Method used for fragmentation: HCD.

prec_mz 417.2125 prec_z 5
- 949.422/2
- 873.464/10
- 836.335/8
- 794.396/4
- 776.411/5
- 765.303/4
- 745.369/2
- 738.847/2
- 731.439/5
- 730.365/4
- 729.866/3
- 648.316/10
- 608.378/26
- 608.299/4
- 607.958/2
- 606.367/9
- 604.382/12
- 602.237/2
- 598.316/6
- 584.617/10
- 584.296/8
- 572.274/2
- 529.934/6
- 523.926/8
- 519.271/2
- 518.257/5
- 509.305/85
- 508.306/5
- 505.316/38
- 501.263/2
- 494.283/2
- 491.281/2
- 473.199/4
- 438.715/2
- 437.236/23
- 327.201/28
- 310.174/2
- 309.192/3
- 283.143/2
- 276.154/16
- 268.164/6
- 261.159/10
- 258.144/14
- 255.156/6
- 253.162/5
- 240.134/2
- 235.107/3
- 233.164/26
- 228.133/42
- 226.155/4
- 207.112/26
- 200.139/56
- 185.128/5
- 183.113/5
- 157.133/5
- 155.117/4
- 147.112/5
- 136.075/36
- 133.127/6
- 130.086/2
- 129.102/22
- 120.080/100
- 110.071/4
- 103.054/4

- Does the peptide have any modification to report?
  No, none.

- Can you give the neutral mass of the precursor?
  By the relation M = (m/z − 1.00728) × 5, M is 2081.026 Da.

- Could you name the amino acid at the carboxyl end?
  Lysine, K.

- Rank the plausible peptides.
  FLAYEDKNDIPKEKDEK, 0.99

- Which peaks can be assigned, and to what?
  120.080 -> Imm-F, 129.102 -> y1-H2O, 130.086 -> y1-NH3, 136.075 -> Imm-Y, 147.112 -> y1, 233.164 -> a2, 258.144 -> y2-H2O, 261.159 -> b2, 276.154 -> y2, 437.236 -> y7++, 473.199 -> int DKND, 501.263 -> y4-H2O, 519.271 -> y4, 529.934 -> y13+++, 598.316 -> int PKEKD, 607.958 -> y15+++, 608.299 -> y15+++ isotope, 648.316 -> y5, 729.866 -> y12++, 730.365 -> y12++ isotope, 776.411 -> y6, 794.396 -> y13++, 873.464 -> y7

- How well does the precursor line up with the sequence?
  m/z calculated: 417.2136. Resulting error: -2.7 ppm.

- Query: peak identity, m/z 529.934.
  Assignment for m/z 529.934: y13+++, i.e. the last 13 residues (EDKNDIPKEKDEK), charge 3+.

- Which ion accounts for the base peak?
  m/z 120.080 is due to Imm-F, that is, the immonium ion of phenylalanine.